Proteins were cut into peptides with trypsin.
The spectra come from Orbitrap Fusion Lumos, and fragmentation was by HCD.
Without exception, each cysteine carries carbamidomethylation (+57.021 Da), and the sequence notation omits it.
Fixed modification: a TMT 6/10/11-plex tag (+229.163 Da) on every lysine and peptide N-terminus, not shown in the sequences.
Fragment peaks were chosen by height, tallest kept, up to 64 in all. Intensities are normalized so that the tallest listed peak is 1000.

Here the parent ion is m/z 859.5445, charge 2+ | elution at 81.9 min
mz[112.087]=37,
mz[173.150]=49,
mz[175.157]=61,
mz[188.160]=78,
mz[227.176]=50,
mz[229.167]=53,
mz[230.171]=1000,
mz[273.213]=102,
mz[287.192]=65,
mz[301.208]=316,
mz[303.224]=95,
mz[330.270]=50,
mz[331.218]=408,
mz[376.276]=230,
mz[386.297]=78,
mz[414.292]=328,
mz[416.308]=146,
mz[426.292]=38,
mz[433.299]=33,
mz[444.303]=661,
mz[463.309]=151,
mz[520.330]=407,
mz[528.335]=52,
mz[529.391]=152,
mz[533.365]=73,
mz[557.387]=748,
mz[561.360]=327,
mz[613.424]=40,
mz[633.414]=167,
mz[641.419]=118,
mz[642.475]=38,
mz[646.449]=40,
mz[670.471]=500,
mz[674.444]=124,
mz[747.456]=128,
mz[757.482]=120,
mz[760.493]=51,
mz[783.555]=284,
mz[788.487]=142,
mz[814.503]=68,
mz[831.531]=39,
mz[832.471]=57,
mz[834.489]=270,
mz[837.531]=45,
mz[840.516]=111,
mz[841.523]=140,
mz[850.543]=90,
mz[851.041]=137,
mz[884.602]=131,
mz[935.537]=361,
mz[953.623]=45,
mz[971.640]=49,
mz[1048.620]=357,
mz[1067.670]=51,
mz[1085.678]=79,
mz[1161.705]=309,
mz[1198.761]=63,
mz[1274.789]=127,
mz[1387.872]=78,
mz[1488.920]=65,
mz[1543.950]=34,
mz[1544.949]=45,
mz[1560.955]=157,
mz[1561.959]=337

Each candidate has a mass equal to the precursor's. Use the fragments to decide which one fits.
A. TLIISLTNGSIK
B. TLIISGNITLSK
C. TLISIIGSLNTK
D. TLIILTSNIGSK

D, that is, TLIILTSNIGSK. b and y ions matched: 14 for A, 12 for B, 8 for C and 20 for D.

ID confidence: near certain
Peak annotations:
- intact tag, 230.171
- b3, 557.387
- b2, 444.303
- b4, 670.471
- b1, 331.218
- y3, 520.330
- y7, 935.537
- y8, 1048.620
- y9, 1161.705
- b5, 783.555
- y6, 834.489
- y1, 376.276
- y4, 633.414
- a3, 529.391
- y2, 463.309
- a2, 416.308
- precursor-H2O++ 13C, 851.041
- b6, 884.602
- y5, 747.456
- y10, 1274.789
- a1, 303.224
- precursor-H2O++, 850.543
- b8, 1085.678
- y11, 1387.872
- b9, 1198.761
- b8-H2O, 1067.670
- internal-LI, 227.176
- b7, 971.640
- b7-H2O, 953.623
- b2-H2O, 426.292
- a4, 642.475